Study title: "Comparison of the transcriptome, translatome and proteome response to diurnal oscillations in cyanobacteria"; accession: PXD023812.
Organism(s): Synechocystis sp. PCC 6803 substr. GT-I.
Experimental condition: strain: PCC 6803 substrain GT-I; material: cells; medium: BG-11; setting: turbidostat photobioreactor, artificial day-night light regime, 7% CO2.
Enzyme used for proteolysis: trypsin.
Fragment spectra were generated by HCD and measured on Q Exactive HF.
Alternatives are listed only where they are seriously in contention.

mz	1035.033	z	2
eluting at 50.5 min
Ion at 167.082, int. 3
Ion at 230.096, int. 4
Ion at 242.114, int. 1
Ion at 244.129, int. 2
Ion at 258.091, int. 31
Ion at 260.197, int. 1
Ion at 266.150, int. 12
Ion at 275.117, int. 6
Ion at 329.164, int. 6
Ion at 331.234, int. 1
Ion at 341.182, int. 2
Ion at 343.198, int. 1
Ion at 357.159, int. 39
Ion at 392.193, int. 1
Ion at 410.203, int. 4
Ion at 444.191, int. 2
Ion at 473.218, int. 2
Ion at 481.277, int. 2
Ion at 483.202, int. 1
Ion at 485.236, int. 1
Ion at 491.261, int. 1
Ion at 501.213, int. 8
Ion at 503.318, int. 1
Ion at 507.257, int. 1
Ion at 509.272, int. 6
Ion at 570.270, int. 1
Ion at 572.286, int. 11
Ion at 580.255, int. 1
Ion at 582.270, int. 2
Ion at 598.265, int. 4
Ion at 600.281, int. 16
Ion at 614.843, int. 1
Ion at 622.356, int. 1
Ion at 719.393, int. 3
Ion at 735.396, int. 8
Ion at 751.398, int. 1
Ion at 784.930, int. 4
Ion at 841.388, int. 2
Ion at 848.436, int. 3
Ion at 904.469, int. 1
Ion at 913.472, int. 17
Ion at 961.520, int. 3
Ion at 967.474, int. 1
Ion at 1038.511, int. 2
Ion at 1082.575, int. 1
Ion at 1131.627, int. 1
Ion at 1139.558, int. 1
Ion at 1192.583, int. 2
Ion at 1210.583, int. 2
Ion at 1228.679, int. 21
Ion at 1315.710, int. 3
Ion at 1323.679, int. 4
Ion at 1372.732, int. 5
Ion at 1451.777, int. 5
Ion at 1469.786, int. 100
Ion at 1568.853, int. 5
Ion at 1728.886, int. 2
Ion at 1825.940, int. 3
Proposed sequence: SGVPC(cam)VPGSPGLIESEATALK
Match probability: 99%
Alternatives: none
Formula: C89H149N23O31S | Matched intensity: 84% | Organism: Synechocystis sp. | Residues the ladder does not order: S1-V3, G11-L12, S15-E16, A17-T18, L20-K21
Interpreted peaks: 260.197 -> y2; 331.234 -> y3; 503.318 -> y5; 719.393 -> y7; 848.436 -> y8; 961.520 -> y9; 1131.627 -> y11; 1228.679 -> y12; 614.843 -> y12^2; 1315.710 -> y13; 1372.732 -> y14; 1469.786 -> y15; 735.396 -> y15^2; 1568.853 -> y16; 784.930 -> y16^2; 1728.886 -> y17; 1825.940 -> y18; 913.472 -> y18^2; 244.129 -> b3; 341.182 -> b4; 501.213 -> b5; 600.281 -> b6; 841.388 -> b9; 1451.777 -> y15-H2O; 904.469 -> y18-H2O^2; 483.202 -> b5-H2O; 582.270 -> b6-H2O; 473.218 -> a5; 572.286 -> a6; 230.096 -> int. PC(cam)-CO; 242.114 -> int. PGS; 258.091 -> int. PC(cam); 357.159 -> int. VPC(cam); 509.272 -> int. PGSPGL; 598.265 -> int. PC(cam)VPGS